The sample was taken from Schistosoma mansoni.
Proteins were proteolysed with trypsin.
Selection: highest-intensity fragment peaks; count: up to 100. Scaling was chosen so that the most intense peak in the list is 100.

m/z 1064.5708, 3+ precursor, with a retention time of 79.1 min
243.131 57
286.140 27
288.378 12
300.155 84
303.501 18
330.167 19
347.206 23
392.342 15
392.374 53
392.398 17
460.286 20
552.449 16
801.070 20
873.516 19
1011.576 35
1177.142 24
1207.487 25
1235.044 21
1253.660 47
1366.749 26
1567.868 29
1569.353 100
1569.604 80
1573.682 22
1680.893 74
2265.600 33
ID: IEGVLESSELVNQLNSILNEHQTAIITAR (0.90)
Modified residues: none
Elemental formula: C137H231N39O48
Precursor mass error: +2.3 ppm
Matched intensity: 43%
Bond coverage: 8 of 28
Protein match: Fas-associated factor-related (G4V6D7)
Protein positions: 289-317
Observed mass: 3190.691 Da
Residues whose order the peaks leave open: I1-E2, V4-L14, N15-I17, N19-H21, Q22-I25, T27-R29
Peak labels:
- 347.206: y3
- 460.286: y4
- 873.516: y8
- 1253.660: y11
- 1366.749: y12
- 1680.893: y15
- 243.131: b2
- 300.155: b3
- 286.140: int EGV
- 330.167: int LES